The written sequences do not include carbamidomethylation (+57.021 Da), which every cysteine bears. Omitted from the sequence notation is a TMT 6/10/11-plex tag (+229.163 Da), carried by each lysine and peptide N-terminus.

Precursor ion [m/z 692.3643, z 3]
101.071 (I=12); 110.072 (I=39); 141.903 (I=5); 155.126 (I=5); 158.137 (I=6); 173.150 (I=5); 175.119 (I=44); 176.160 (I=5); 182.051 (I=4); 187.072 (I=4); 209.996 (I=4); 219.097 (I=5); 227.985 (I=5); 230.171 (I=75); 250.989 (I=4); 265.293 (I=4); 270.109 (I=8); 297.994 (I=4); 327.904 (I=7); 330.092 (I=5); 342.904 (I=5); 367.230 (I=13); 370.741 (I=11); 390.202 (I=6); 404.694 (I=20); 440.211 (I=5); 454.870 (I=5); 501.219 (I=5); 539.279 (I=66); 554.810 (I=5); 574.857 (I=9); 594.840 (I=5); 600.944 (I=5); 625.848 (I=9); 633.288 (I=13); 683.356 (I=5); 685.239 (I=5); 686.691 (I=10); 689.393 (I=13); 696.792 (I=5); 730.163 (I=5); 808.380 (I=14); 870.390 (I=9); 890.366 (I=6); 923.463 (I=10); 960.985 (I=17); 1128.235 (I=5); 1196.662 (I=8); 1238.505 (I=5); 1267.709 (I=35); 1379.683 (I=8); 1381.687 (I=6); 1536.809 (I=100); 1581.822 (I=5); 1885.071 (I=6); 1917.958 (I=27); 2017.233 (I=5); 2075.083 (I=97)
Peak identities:
- imm Q, 101.07
- imm H, 110.07
- y1, 175.12
- internal DA, 187.07
- intact tag, 230.17
- internal GDP, 270.11
- b1, 367.23
- y4++, 370.74
- b6++, 404.69
- b7++, 440.21
- b3, 539.28
- y7-NH3++, 554.81
- y9-NH3++, 625.85
- y10-NH3++, 683.36
- precursor-NH3+++, 686.69
- b6, 808.38
- y8, 1196.66
- y9, 1267.71
- y12, 1536.81
- precursor, 2075.08
Proposed peptide: HGDPGDAAQQEAKHR [0.90]
Elemental formula: C81[13C]8H141N27[15N]2O28
Theoretical neutral mass: 2074.0710 Da
Cleavages seen: 6 of 14
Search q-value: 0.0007
Protein match: Programmed cell death protein 5 (PDCD5, O14737)
Precursor neutral mass: 2074.071 Da
Residues the ladder does not order: G2-D3, P4-D6, A8-E11, A12-H14

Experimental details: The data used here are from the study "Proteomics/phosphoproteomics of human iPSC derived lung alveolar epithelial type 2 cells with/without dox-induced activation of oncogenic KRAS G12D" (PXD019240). The sample was sourced from Homo sapiens. Conditions of this sample: strain: iPSC line with NKX2-1 GFP and SFTPC tdTomato reporters; material: iPSC-derived alveolar epithelial type 2 cells; genotype: doxycycline-inducible KRAS G12D in AAVS1; extract: whole proteome; tmt mix: doxycycline vs vehicle. Digestion protease: trypsin. MS instrument: Q Exactive HF-X. Note that fragments of known charge are reported as if singly charged.